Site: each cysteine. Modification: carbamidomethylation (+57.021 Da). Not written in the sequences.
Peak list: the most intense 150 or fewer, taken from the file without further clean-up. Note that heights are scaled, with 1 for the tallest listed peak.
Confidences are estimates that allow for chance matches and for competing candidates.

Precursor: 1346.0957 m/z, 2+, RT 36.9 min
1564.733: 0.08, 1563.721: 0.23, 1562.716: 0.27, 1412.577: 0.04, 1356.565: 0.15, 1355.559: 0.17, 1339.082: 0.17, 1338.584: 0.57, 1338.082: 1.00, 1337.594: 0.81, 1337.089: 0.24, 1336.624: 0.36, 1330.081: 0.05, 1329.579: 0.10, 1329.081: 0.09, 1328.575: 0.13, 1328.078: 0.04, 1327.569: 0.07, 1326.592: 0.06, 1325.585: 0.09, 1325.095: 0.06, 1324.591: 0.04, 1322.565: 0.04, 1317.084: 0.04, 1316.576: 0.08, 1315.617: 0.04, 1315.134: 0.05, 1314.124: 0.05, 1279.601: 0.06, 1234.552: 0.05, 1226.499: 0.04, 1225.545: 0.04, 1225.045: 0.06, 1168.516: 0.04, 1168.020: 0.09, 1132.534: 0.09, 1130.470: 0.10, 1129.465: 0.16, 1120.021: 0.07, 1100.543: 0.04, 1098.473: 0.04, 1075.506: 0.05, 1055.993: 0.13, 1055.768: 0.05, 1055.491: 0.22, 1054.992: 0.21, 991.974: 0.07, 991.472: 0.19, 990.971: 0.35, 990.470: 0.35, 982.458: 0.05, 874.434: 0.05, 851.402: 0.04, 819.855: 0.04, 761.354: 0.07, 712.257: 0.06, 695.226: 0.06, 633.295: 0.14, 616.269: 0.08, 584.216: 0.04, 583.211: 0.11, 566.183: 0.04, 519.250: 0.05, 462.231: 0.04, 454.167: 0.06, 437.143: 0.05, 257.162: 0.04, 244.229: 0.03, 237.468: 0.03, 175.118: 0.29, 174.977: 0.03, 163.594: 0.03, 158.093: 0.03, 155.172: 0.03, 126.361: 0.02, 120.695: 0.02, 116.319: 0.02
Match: [Glu->pyro-Glu]-ENNNEEGGFRPEGFGSNLQGGGSAER (65%)
Observed mass: 2690.177 Da
Fragment assignments: y1 = 175.118 | y4 = 462.231 | y5 = 519.250 | y7 = 633.295 | y8 = 761.354 | y9 = 874.434 | y11 = 1075.506 | y12 = 1132.534 | y13 = 1279.601 | y14 = 1336.624 | y16 = 1562.716 | y20²⁺ = 990.470 | y21²⁺ = 1054.992 | b4 = 454.167 | b5 = 583.211 | b6 = 712.257 | b10 = 1129.465 | b12 = 1355.559 | b13 = 1412.577 | y1-NH3 = 158.093 | y7-NH3 = 616.269 | y17-NH3²⁺ = 851.402 | y23-NH3²⁺ = 1168.020 | y24-NH3²⁺ = 1225.045 | b4-NH3 = 437.143 | b5-NH3 = 566.183 | b6-NH3 = 695.226 | a12 = 1327.569 | p-H2O²⁺ = 1337.089 | b5 isotope = 584.216 | y20²⁺ isotope = 990.971 | y20²⁺ 2nd isotope = 991.472 | y20²⁺ 3rd isotope = 991.974 | y21²⁺ isotope = 1055.491 | y21²⁺ 2nd isotope = 1055.993 | b10 isotope = 1130.470 | y23-NH3²⁺ isotope = 1168.516 | y24-NH3²⁺ isotope = 1225.545 | b12 isotope = 1356.565 | y16 isotope = 1563.721 | y16 2nd isotope = 1564.733

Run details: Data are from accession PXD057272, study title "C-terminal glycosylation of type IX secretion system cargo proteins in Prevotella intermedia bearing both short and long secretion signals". Sample organism: Prevotella intermedia ATCC 25611 = DSM 20706. Sample conditions: strain: ATCC 25611; medium: brain-heart infusion and tryptic soy broth with hemin, vitamin K and cysteine; time: 24 h growth. The sample was digested using trypsin. The instrument used was Orbitrap Fusion Lumos.